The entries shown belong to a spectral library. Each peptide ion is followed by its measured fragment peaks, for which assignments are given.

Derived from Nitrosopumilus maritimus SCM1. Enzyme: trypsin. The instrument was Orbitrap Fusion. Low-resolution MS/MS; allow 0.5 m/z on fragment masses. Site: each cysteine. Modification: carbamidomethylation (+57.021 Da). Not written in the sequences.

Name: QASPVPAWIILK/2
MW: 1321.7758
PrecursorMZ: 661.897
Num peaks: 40
147.1 9 y1
155.0 12
159.1 8 immonium W
169.1 13
172.1 16 a2
182.1 9 b2-H2O
183.1 8
197.1 9
200.1 25 b2
244.2 9
256.2 11
260.2 10 y2
269.2 17 b3-H2O
270.1 12
287.2 15 b3
355.2 9 y3-H2O
357.2 10
367.2 9 b4-NH3
373.3 9 y3
438.2 10
468.2 9
487.3 9
581.4 22
652.2 9
652.9 33
653.4 45 prec-H2O(2+)
672.6 10 y5
755.3 9
765.4 10
819.3 8
840.6 100 y7
841.6 39 y7 13C
852.4 28
853.5 10
932.5 11 b9-H2O
965.5 8
1036.7 42 y9
1037.7 24 y9 13C
1123.7 27 y10
1124.7 13 y10 13C
ID confidence: high, 99%

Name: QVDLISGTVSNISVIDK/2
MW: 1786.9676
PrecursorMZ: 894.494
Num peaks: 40
200.2 19 a2
228.2 11 b2
229.2 9
262.2 9 y2
326.2 9 b3-NH3
343.2 24 b3
375.3 10 y3
411.3 15
428.3 11 a4
438.3 12 b4-H2O
439.3 18 b4-NH3
456.3 28 b4
551.4 9 b5-H2O
552.4 11 b5-NH3
561.4 17 y5
562.3 11
569.4 10 b5
725.3 9
826.4 22
827.5 9
875.5 21 y8
876.5 9 y8 13C
885.5 18
886.0 19
925.5 27
974.6 11 y9
1038.6 36
1039.6 10
1132.7 30 y11
1133.7 11 y11 13C
1137.6 16
1219.7 100 y12
1220.7 38 y12 13C
1238.7 21
1239.6 10
1332.8 32 y13
1333.8 15 y13 13C
1401.8 13
1560.8 20 y15
1561.9 10 y15 13C
ID confidence: high, 99%

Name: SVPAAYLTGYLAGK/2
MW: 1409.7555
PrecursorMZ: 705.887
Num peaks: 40
136.1 31 immonium Y
141.1 41
159.1 66 a2
169.1 77 b2-H2O
187.1 31 b2
204.2 17 y2
240.1 68
269.1 23
275.1 26 y3
301.2 34
375.3 21
388.3 17 y4
403.2 35
488.2 15
516.3 23
551.3 15 y5
599.3 16
608.4 35 y6
609.5 17 y6 13C
612.9 100 y12(2+)
613.4 57
613.9 40
617.4 16
709.5 59 y7
710.5 35 y7 13C
712.4 23
777.5 16
778.5 17
822.5 62 y8
823.5 31 y8 13C
898.4 23
985.6 62 y9
986.6 39 y9 13C
1056.6 67 y10
1057.7 38 y10 13C
1058.7 21
1127.7 39 y11
1128.6 19 y11 13C
1224.7 35 y12
1225.7 27 y12 13C
ID confidence: high, 99%

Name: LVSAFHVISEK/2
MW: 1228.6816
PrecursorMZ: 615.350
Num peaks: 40
120.1 76 immonium F
129.2 22 y1-H2O
147.1 14 y1
173.1 28
185.2 81 a2
186.2 22
199.2 27
201.1 17
213.2 43 b2
227.1 14
234.2 13
249.1 69
267.1 14
277.1 40
285.1 14
363.2 14 y3
509.2 44 y9(2+)
509.8 21
510.3 14
542.4 23 b10(2+)
558.8 19 y10(2+)
575.3 13 y5
606.3 16 prec-H2O(2+)
624.3 20
655.4 22 b6
712.5 26 y6
737.4 14
767.4 19
824.5 29
833.4 23
859.6 27 y7
935.5 18
936.5 14
953.5 72
954.5 35
999.5 17 y9-H2O
1002.5 18
1017.6 100 y9
1018.6 60 y9 13C
1083.5 15 b10
ID confidence: high, 99%